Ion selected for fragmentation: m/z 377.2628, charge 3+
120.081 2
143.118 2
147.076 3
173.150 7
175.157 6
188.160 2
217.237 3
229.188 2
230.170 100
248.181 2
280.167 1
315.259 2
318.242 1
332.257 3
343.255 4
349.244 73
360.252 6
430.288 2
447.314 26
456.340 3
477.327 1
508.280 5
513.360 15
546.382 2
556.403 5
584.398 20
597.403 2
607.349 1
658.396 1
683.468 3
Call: (+229.16)-ILGAVAK(+229.16)
Confidence: 0.75
Competing matches: (+229.16)-IIGAVAK(+229.16) [0.20]
Leucine and isoleucine cannot be told apart here.
Observed mass: 1128.767 Da
Peak annotations for the leading candidate: 230.170 [tag ion] | 447.314 [y2] | 584.398 [b4] | 513.360 [b3] | 556.403 [a4] | 343.255 [b1] | 683.468 [b5] | 456.340 [b2] | 430.288 [y2-NH3] | 315.259 [a1] | 546.382 [y3]

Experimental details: In terms of species, the sample is from Rattus norvegicus. Sample conditions: material: adenohypophysis; multiplexed conditions: negative control and GnRH (gonadorelin) treated. The proteins had been digested by trypsin. Fragmentation: HCD; instrument: Q Exactive HF.